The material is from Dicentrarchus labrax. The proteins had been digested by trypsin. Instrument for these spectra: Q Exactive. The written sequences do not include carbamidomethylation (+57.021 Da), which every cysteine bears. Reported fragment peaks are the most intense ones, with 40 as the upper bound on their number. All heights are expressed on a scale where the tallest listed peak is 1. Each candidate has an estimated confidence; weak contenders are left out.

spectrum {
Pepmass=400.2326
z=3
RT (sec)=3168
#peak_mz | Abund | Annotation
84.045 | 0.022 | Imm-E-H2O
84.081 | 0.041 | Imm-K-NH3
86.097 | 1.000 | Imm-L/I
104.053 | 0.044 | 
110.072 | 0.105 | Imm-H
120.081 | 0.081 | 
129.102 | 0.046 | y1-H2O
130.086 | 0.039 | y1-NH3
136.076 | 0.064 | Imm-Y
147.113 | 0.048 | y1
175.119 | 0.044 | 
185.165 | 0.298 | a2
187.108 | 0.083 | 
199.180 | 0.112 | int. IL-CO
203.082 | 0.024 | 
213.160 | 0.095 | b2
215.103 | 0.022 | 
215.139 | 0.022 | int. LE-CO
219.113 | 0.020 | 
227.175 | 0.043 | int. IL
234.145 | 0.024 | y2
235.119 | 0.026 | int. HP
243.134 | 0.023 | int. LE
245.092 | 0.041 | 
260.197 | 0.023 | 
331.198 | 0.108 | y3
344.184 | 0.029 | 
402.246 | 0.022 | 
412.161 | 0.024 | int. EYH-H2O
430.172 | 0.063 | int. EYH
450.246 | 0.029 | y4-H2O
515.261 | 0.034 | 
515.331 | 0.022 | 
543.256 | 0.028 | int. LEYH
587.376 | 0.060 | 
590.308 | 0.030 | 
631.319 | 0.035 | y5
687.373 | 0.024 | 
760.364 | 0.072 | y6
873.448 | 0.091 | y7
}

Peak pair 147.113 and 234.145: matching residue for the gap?
The separation is 87.032, consistent with serine (S) at residue mass 87.032.

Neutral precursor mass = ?
Subtract 1.00728 from the m/z and multiply the result by 3: 1197.676 Da.

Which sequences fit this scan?
1) IVILEYHPSK (confidence 99%)